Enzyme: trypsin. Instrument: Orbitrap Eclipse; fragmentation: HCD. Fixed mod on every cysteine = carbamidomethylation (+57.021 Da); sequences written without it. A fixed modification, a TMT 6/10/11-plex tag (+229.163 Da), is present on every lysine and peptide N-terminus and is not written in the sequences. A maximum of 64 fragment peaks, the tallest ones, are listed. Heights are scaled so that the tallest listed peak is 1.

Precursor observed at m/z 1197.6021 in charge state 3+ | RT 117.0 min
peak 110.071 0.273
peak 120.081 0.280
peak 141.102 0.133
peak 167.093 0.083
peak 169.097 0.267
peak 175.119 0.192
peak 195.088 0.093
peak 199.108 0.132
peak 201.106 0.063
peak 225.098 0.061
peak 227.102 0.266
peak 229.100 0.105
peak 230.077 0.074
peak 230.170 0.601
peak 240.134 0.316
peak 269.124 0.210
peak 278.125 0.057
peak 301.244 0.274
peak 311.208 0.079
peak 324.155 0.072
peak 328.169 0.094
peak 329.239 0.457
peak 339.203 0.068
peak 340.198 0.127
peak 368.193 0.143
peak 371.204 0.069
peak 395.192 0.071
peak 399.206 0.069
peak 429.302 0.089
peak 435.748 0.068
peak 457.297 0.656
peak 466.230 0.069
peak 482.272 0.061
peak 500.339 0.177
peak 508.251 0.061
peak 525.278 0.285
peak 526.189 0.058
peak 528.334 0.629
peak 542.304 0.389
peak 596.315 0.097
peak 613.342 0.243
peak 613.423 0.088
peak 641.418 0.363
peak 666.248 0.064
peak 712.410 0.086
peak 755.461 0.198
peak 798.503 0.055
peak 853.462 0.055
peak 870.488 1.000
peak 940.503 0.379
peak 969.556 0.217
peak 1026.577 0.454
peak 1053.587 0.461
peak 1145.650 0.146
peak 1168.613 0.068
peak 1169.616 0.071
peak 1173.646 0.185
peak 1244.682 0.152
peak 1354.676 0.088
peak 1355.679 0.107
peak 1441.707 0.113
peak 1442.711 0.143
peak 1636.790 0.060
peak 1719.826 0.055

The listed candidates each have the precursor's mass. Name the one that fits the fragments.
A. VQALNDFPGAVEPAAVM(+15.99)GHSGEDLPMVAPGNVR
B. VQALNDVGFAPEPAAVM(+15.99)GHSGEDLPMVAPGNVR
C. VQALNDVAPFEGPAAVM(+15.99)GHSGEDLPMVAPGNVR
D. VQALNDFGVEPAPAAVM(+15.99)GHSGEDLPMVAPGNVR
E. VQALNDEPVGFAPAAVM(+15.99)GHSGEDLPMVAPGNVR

The answer is B.

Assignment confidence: 0.99
Identified fragments:
mz,ion
110.071,H immonium
120.081,F immonium
141.102,internal AP-CO
167.093,internal GH-CO
169.097,internal AP
175.119,y1
195.088,internal GH
199.108,internal PE-CO
201.106,internal PM-CO
225.098,internal HS
227.102,internal PE
229.100,internal PM
230.077,internal ND
230.170,intact tag
240.134,internal PAA
269.124,internal PGN
301.244,a1
324.155,internal PEP
328.169,internal PMV
329.239,b1
339.203,internal PAAV
368.193,internal PGNV
371.204,y3-NH3
395.192,internal APEP
399.206,internal PMVA
429.302,a2
457.297,b2
466.230,internal PEPAA
500.339,a3
525.278,y5-NH3
528.334,b3
542.304,y5
596.315,y6-NH3
613.342,y6
613.423,a4
641.418,b4
712.410,y7
755.461,b5
853.462,b6-NH3
870.488,b6
940.503,y9
969.556,b7
1026.577,b8
1053.587,y10
1145.650,a9
1168.613,y11
1169.616,y11 iso1
1173.646,b9
1244.682,b10
1354.676,y13
1355.679,y13 iso1
1441.707,y14
1442.711,y14 iso1